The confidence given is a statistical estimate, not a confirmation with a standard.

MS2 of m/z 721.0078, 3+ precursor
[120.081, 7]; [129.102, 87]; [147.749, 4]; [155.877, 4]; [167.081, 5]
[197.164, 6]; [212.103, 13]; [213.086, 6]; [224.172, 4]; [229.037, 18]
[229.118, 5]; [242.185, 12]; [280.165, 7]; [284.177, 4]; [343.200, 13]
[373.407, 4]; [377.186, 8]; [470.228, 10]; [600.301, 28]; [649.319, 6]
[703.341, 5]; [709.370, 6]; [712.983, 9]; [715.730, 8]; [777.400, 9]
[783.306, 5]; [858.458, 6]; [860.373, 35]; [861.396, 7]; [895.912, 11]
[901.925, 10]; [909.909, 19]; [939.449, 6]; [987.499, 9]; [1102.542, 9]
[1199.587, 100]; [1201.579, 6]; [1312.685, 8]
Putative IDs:
* KKYEDIC(+57.02)PSTHNMDVPNI	0.90
Calculated mass: 2159.9980 Da
Share of listed intensity explained: 36%
Cleavages seen: 5 of 17
Precursor neutral mass: 2160.002 Da
Order taken from the database: Y3-I6, C7-T10, H11-D14, P16-I18
Identified fragments:
[120.081, 7] "n/a"; [129.102, 87] "b2++"; [147.749, 4] "n/a"; [155.877, 4] "n/a"; [167.081, 5] "n/a"
[197.164, 6] "n/a"; [212.103, 13] "n/a"; [213.086, 6] "n/a"; [224.172, 4] "n/a"; [229.037, 18] "n/a"
[229.118, 5] "y2-NH3+"; [242.185, 12] "n/a"; [280.165, 7] "n/a"; [284.177, 4] "n/a"; [343.200, 13] "y3+"
[373.407, 4] "n/a"; [377.186, 8] "n/a"; [470.228, 10] "y8++"; [600.301, 28] "n/a"; [649.319, 6] "n/a"
[703.341, 5] "n/a"; [709.370, 6] "n/a"; [712.983, 9] "n/a"; [715.730, 8] "n/a"; [777.400, 9] "b6+"
[783.306, 5] "n/a"; [858.458, 6] "n/a"; [860.373, 35] "b14++"; [861.396, 7] "n/a"; [895.912, 11] "n/a"
[901.925, 10] "n/a"; [909.909, 19] "b15++"; [939.449, 6] "y8+"; [987.499, 9] "n/a"; [1102.542, 9] "n/a"
[1199.587, 100] "n/a"; [1201.579, 6] "n/a"; [1312.685, 8] "n/a"

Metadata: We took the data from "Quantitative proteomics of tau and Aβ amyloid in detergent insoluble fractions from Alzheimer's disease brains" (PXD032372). The biological material was derived from Homo sapiens. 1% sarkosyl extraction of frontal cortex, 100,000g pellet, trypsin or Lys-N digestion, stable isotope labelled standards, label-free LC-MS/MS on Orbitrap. Conditions of this sample: material: frontal cortex; clinical group: Alzheimer's disease. Cleavage enzyme: Lys-N. The peptide ions were fragmented by HCD; the mass spectrometer was Orbitrap Eclipse.